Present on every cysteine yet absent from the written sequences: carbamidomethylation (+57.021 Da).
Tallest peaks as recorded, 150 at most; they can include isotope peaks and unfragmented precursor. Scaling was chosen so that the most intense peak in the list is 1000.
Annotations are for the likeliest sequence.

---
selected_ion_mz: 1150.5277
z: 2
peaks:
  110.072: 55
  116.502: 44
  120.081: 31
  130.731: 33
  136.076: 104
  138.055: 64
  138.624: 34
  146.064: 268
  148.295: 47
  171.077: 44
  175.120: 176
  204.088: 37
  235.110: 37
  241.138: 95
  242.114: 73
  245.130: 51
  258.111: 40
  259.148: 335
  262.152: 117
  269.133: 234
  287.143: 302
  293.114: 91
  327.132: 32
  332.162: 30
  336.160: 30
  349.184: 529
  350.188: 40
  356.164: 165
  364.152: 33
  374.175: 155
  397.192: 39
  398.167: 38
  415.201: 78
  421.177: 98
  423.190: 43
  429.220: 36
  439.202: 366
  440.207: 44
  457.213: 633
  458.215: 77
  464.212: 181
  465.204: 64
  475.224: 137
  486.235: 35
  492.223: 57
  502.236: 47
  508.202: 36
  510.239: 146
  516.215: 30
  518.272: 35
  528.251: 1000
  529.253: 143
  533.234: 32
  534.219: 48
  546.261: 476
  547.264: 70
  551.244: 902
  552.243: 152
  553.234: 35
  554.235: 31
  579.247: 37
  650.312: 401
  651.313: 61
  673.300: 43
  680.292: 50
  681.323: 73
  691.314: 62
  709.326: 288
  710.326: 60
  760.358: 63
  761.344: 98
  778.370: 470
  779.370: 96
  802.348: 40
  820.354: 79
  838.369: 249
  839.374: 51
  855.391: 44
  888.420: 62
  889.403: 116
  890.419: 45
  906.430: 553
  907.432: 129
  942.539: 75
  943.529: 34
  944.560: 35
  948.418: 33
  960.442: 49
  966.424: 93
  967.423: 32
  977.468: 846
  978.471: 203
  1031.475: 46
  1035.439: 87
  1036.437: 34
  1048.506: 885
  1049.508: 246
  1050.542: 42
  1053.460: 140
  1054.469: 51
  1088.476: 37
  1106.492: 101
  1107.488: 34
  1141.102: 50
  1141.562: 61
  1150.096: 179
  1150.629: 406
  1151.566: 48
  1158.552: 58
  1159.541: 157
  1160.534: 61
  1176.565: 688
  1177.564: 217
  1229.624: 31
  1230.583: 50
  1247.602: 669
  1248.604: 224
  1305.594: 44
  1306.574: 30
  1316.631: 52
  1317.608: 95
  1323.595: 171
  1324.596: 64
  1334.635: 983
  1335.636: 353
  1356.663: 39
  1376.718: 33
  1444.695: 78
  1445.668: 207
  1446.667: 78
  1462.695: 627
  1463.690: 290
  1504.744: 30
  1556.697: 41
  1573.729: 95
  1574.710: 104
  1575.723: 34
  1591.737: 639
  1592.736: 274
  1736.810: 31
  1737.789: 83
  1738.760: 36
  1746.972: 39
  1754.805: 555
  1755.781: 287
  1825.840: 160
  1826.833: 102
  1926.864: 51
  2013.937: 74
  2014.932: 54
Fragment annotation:
m/z 175.120: y1 +R
m/z 262.152: y2 +S
m/z 349.184: y3 +S
m/z 464.212: y4 +D
m/z 551.244: y5 +S
m/z 650.312: y6 +V
m/z 778.370: y7 +Q
m/z 906.430: y8 +Q
m/z 977.468: y9 +A
m/z 1048.506: y10 +A
m/z 1176.565: y11 +Q
m/z 1247.602: y12 +A
m/z 1334.635: y13 +S
m/z 1462.695: y14 +Q
m/z 1591.737: y15 +E
m/z 1754.805: y16 +Y
m/z 1825.840: y17 +A
m/z 287.143: b2 +(+42.01)-ML
m/z 374.175: b3 +S
m/z 475.224: b4 +T
m/z 546.261: b5 +A
m/z 709.326: b6 +Y
m/z 838.369: b7 +E
m/z 966.424: b8 +Q
m/z 1053.460: b9 +S
m/z 1323.595: b12 +AQA
m/z 533.234: y5-H2O
m/z 534.219: y5-NH3
m/z 760.358: y7-H2O
m/z 761.344: y7-NH3
m/z 888.420: y8-H2O
m/z 889.403: y8-NH3
m/z 960.442: y9-NH3
m/z 1031.475: y10-NH3
m/z 1158.552: y11-H2O
m/z 1159.541: y11-NH3
m/z 1230.583: y12-NH3
m/z 1316.631: y13-H2O
m/z 1317.608: y13-NH3
m/z 1444.695: y14-H2O
m/z 1445.668: y14-NH3
m/z 1573.729: y15-H2O
m/z 1574.710: y15-NH3
m/z 1737.789: y16-NH3
m/z 269.133: b2-H2O
m/z 356.164: b3-H2O
m/z 457.213: b4-H2O
m/z 528.251: b5-H2O
m/z 691.314: b6-H2O
m/z 820.354: b7-H2O
m/z 948.418: b8-H2O
m/z 1106.492: b10-H2O
m/z 1305.594: b12-H2O
m/z 1306.574: b12-NH3
m/z 146.064: a1
m/z 259.148: a2
m/z 235.110: internal AY
m/z 258.111: internal EQ
m/z 293.114: internal YE
m/z 336.160: internal TAY
m/z 364.152: internal AYE
m/z 423.190: internal STAY
m/z 508.202: internal YEQS
m/z 136.076: imm Y
m/z 350.188: y3 isotope
m/z 458.215: b4-H2O isotope
m/z 529.253: b5-H2O isotope
m/z 547.264: b5 isotope
m/z 552.243: y5 isotope
m/z 651.313: y6 isotope
m/z 710.326: b6 isotope
m/z 779.370: y7 isotope
m/z 839.374: b7 isotope
m/z 907.432: y8 isotope
m/z 967.423: b8 isotope
m/z 978.471: y9 isotope
m/z 1049.508: y10 isotope
m/z 1054.469: b9 isotope
m/z 1107.488: b10-H2O isotope
m/z 1160.534: y11-NH3 isotope
m/z 1177.564: y11 isotope
m/z 1248.604: y12 isotope
m/z 1324.596: b12 isotope
m/z 1335.636: y13 isotope
m/z 1446.667: y14-NH3 isotope
m/z 1463.690: y14 isotope
m/z 1575.723: y15-NH3 isotope
m/z 1592.736: y15 isotope
m/z 1826.833: y17 isotope
Putative IDs: {"(+42.01)-MLSTAYEQSAQAAQQVSDSSR": "85%"}
PTMs: acetylation on the N-terminus
Molecular formula: C93H150N28O38S
Calculated monoisotopic mass: 2299.0387 Da
Mass error: +1.0 ppm
Bonds covered: 19 of 20
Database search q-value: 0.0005
Organism: Homo sapiens
Precursor neutral mass: 2299.041 Da

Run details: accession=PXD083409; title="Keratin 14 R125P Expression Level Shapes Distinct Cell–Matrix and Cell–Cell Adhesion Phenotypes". Material from Homo sapiens was analysed. Sample details: material: integrin adhesion complexes from keratinocytes; time: 72 h culture; extract: DTBP-crosslinked integrin adhesion complex isolation, in-gel trypsin digestion. The enzyme used for digestion was trypsin. The peptides were measured on Q Exactive HF.